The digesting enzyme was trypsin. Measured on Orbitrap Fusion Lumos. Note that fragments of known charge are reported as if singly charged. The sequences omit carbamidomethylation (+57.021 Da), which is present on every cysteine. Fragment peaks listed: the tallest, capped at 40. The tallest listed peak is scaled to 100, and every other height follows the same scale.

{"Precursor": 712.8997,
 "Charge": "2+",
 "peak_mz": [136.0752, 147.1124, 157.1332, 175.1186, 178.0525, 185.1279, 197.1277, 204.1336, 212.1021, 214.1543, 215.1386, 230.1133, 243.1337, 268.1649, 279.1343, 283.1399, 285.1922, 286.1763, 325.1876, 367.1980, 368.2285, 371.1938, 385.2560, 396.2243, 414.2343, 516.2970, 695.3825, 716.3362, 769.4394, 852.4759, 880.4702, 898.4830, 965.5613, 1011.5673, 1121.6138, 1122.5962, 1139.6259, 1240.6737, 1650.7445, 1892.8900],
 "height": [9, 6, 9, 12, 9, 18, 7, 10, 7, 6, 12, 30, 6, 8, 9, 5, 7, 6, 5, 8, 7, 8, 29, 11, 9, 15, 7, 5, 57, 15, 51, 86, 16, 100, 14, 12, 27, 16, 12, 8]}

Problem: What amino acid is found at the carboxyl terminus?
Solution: R, arginine.

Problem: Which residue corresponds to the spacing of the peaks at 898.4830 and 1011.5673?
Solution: Taking the difference yields 113.0843, in agreement with leucine or isoleucine (L/I), residue mass 113.0841.

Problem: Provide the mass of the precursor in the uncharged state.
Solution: The m/z less the proton mass (1.00728), all multiplied by 2, is 1423.785 Da.

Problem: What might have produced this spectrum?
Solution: LATQLT(fo)GPVMPIR (strong, 90%)

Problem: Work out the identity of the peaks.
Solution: [(157.1332, "a2"), (175.1186, "y1"), (185.1279, "b2"), (197.1277, "int. PV"), (212.1021, "int. TQ-H2O"), (215.1386, "int. LT(fo)-CO"), (230.1133, "int. TQ"), (243.1337, "int. LT(fo)"), (268.1649, "b3-H2O"), (286.1763, "b3"), (368.2285, "y3-NH3"), (371.1938, "int. QLT(fo)"), (385.2560, "y3"), (396.2243, "b4-H2O"), (414.2343, "b4"), (516.2970, "y4"), (769.4394, "y7"), (880.4702, "y8-H2O"), (898.4830, "y8"), (1011.5673, "y9"), (1121.6138, "y10-H2O"), (1122.5962, "y10-NH3"), (1139.6259, "y10"), (1240.6737, "y11")]

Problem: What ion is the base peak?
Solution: m/z 1011.5673 is due to y9, that is, the last 9 residues (LTGPVMPIR), charge 1+.

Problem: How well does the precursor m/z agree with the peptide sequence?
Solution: Compared with the calculated m/z (712.9001), the error amounts to -0.6 ppm.